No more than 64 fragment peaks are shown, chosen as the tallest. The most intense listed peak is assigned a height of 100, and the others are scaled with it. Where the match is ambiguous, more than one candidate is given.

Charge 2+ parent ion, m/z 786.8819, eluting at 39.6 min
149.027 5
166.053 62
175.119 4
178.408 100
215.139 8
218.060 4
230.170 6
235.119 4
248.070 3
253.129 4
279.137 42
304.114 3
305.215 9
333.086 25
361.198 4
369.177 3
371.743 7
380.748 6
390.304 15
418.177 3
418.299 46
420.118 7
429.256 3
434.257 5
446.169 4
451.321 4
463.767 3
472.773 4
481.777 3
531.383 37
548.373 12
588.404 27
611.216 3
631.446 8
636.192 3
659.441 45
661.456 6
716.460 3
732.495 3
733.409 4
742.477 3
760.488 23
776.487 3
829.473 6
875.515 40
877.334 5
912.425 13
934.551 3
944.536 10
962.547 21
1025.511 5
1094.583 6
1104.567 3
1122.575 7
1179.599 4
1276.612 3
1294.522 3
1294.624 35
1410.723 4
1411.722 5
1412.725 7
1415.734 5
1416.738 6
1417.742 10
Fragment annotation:
- y1, 166.053
- y2-CH4SO, 215.139
- int C[+57.0215]G, 218.060
- int SC[+57.0215], 248.070
- y2, 279.137
- int TDS, 304.114
- intact tag, 305.215
- int C[+57.0215]GD, 333.086
- a1, 390.304
- b1, 418.299
- int DSC[+57.0215]G, 420.118
- int C[+57.0215]GDL, 446.169
- b2, 531.383
- b3, 588.404
- y5, 611.216
- a4, 631.446
- b4, 659.441
- a5, 732.495
- b5-H2O, 742.477
- b5, 760.488
- b6, 875.515
- a7, 934.551
- b7-H2O, 944.536
- b7, 962.547
- a8, 1094.583
- b8-H2O, 1104.567
- b8, 1122.575
- b9, 1179.599
- b10-H2O, 1276.612
- b10, 1294.624
Call: [+304.2071]-IIGATDSC[+57.0215]GDLM[+15.9949] 0.99
Formula: C58[13C]7H110N14[15N]2O24S2; Monoisotopic mass: 1571.7496 Da; Mass error: -0.2 ppm; Matched intensity: 66%; Cleavages seen: 11 of 11; Species: Homo sapiens; Neutral mass: 1571.749 Da; Termini: one end was not made by the enzyme; Order not shown by the fragments: none

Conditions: In terms of species, the sample is from Homo sapiens. The digestion used trypsin. Fragmentation was carried out by HCD, with Orbitrap Fusion Lumos as the instrument.